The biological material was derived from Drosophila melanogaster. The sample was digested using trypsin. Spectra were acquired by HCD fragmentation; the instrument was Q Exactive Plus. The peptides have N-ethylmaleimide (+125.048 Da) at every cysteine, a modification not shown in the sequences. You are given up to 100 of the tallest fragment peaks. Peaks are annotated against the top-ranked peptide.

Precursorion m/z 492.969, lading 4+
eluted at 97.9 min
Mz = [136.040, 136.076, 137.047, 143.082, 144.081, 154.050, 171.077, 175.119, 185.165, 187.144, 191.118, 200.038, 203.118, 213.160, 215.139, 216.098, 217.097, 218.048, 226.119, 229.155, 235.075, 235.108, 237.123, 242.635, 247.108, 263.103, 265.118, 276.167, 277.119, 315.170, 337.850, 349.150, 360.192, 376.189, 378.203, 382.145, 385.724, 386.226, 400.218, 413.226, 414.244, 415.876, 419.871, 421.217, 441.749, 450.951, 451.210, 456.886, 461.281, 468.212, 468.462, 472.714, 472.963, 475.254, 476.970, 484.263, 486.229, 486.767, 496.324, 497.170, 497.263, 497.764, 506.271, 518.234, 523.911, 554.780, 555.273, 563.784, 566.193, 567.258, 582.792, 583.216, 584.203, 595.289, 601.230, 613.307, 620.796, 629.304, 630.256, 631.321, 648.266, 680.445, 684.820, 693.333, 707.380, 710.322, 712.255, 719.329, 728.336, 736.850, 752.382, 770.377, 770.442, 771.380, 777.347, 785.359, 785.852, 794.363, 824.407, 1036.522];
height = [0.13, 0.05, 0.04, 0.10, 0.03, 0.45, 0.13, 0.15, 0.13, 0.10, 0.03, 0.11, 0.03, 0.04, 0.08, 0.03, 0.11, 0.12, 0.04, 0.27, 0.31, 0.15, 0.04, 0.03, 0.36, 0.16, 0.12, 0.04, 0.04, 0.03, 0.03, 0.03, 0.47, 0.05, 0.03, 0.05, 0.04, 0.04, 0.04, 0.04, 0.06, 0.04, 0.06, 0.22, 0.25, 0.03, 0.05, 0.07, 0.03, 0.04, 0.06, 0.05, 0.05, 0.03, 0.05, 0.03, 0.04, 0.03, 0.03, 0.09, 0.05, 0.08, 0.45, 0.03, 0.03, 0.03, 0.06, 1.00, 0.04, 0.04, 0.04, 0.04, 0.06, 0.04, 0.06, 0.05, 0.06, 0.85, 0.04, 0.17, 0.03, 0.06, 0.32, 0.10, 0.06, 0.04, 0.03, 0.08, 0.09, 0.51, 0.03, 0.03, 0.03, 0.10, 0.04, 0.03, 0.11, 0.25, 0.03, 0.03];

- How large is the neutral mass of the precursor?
  That works out to 1967.847 Da: (m/z − 1.00728) × 4.

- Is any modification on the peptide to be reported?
  Yes - oxidation on M2.

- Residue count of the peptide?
  The peptide has 16 residues.

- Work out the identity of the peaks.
  175.12 = y1, 276.17 = y2, 413.23 = y3, 484.26 = y4, 242.64 = y4^2, 613.31 = y5, 441.75 = y7^2, 506.27 = y8^2, 337.85 = y8^3, 563.78 = y9^2, 376.19 = y9^3, 629.30 = y10^2, 419.87 = y10^3, 693.33 = y11^2, 736.85 = y12^2, 794.36 = y13^2, 235.08 = b2, 382.15 = b3, 497.17 = b4, 584.20 = b5, 712.26 = b6, 752.38 = y6-NH3, 497.26 = y8-H2O^2, 554.78 = y9-H2O^2, 555.27 = y9-NH3^2, 620.80 = y10-NH3^2, 684.82 = y11-NH3^2, 728.34 = y12-NH3^2, 785.36 = y13-H2O^2, 785.85 = y13-NH3^2, 171.08 = b2-CH4SO, 566.19 = b5-H2O, 648.27 = b6-CH4SO, 476.97 = parent-CH4SO^4, 216.10 = int(SQ), 235.11 = int(FD-CO), 263.10 = int(FD)

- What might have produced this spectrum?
  SM[Oxidation]FDSQMDELREAHTR 99%

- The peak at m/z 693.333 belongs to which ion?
  For m/z 693.333, the assignment is y11^2: the last 11 residues (QMDELREAHTR), charge 2+.

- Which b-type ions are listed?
  b2, b3, b4, b5 and b6.

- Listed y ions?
  y1, y2, y3, y4, y5, y7, y8, y9, y10, y11, y12 and y13.